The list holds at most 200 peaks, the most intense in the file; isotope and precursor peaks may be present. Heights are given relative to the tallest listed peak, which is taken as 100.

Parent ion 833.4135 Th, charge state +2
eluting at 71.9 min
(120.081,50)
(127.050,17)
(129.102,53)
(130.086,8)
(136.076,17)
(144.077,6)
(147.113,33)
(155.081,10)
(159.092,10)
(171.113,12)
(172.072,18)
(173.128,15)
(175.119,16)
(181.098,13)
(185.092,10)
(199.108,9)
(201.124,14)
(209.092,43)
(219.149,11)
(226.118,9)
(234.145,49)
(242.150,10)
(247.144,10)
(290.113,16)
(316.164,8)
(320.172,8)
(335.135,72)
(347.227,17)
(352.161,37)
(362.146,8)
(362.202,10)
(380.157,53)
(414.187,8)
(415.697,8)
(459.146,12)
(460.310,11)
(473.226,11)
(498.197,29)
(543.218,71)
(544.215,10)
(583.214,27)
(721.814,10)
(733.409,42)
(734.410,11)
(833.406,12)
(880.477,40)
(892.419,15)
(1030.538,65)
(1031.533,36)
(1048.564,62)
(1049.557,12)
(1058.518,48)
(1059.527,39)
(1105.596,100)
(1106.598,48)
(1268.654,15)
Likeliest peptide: EPGNYGPAFGSELLSK (99%)
PTMs: none; Cleavages seen: 9 of 15
Assignments: 147.113 is y1; 234.145 is y2; 347.227 is y3; 460.310 is y4; 733.409 is y7; 880.477 is y8; 1048.564 is y10; 1105.596 is y11; 1268.654 is y12; 129.102 is y1-H2O; 130.086 is y1-NH3; 209.092 is b2-H2O; 380.157 is b4-H2O; 543.218 is b5-H2O; 199.108 is a2; 833.406 is p^2; 144.077 is int. GN-CO; 155.081 is int. PG; 172.072 is int. GN; 173.128 is int. LS-CO; 201.124 is int. LS; 226.118 is int. GPA; 316.164 is int. PAF; 335.135 is int. GNY; 120.081 is immonium F; 136.076 is immonium Y; 734.410 is y7 13C; 1106.598 is y11 13C

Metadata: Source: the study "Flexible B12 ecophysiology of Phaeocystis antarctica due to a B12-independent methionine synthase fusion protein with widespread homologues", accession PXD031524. The sample originates from Phaeocystis antarctica. Digestion was done with trypsin. Acquisition was done on Q Exactive.